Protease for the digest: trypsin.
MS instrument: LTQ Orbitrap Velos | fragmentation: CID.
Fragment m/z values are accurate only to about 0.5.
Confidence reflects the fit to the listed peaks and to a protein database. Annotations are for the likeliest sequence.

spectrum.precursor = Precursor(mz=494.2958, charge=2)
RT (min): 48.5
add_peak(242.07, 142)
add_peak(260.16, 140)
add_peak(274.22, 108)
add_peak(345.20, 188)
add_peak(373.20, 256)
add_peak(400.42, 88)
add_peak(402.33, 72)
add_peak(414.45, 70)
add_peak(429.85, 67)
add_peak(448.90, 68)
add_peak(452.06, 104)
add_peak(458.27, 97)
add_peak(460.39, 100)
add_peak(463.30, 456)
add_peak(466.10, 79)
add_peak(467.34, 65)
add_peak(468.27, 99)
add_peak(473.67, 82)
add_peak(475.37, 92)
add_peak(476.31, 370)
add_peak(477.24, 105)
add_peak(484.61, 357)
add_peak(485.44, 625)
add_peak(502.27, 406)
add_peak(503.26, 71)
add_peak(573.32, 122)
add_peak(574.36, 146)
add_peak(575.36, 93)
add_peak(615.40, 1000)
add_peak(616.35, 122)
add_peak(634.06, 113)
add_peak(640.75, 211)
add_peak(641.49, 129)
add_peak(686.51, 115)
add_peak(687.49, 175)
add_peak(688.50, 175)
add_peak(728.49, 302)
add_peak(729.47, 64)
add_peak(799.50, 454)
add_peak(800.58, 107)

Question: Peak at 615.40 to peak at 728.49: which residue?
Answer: The difference is 113.09, which corresponds to leucine or isoleucine (L/I), residue mass 113.08.

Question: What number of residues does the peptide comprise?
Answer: Residues: 9.

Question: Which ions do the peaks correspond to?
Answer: y2+ (274.22), y4+ (502.27), y5+ (615.40), y6+ (728.49), y7+ (799.50), y7++ (400.42), b3+ (260.16), b4+ (373.20), b3-H2O+ (242.07), b5-H2O+ (468.27), a4+ (345.20), a5+ (458.27), a6+ (573.32), parent-H2O++ (485.44), y4+ M+1 (503.26), y5+ M+1 (616.35), y6+ M+1 (729.47), y7+ M+1 (800.58)

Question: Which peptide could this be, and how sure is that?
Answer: TSAIIDIVR
Match probability: 99%
Other candidates: none

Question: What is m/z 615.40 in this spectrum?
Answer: m/z 615.40 is assigned as y5+, that is, the last 5 residues (IDIVR), charge 1+.